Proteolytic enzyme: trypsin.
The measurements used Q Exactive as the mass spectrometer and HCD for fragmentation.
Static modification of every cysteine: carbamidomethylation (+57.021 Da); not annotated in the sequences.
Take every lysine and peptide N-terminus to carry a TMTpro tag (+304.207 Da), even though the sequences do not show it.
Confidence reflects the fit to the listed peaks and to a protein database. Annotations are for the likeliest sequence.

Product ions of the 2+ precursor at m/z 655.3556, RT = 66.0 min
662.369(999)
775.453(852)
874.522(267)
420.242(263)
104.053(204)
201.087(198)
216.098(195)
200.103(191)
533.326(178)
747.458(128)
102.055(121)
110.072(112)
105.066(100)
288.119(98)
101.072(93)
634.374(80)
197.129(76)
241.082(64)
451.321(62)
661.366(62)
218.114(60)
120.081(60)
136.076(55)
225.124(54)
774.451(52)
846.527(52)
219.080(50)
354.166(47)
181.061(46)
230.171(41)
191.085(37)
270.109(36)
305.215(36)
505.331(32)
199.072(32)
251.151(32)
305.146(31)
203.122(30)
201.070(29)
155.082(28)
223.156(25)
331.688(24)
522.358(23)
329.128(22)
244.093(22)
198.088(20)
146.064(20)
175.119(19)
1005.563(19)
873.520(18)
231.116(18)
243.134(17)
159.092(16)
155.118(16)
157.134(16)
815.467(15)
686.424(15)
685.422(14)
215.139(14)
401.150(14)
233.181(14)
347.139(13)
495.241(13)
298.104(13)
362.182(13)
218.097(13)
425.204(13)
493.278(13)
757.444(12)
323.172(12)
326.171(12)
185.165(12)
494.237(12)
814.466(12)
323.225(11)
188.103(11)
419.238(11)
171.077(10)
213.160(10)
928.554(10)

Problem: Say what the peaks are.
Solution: 218.11 -> y2+, 305.15 -> y3+, 420.24 -> b1+, 533.33 -> b2+, 662.37 -> b3+, 775.45 -> b4+, 874.52 -> b5+, 1005.56 -> b6+, 200.10 -> y2-H2O+, 201.09 -> y2-NH3+, 288.12 -> y3-NH3+, 757.44 -> b4-H2O+, 505.33 -> a2+, 634.37 -> a3+, 747.46 -> a4+, 846.53 -> a5+, 185.17 -> LV-CO internal, 188.10 -> SQ-CO internal, 191.09 -> MS-CO internal, 198.09 -> SQ-H2O internal, 201.07 -> MS-H2O internal, 203.12 -> VM-CO internal, 213.16 -> LV internal, 215.14 -> IE-CO internal, 216.10 -> SQ internal, 219.08 -> MS internal, 225.12 -> IE-H2O internal, 231.12 -> VM internal, 243.13 -> IE internal, 329.13 -> MSQ-H2O internal, 347.14 -> MSQ internal, 101.07 -> Imm-Q, 102.06 -> Imm-E, 104.05 -> Imm-M, 305.22 -> cleaved tag

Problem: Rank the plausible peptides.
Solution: DIELVMSQA (confidence 0.99)

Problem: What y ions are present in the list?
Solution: y2 and y3.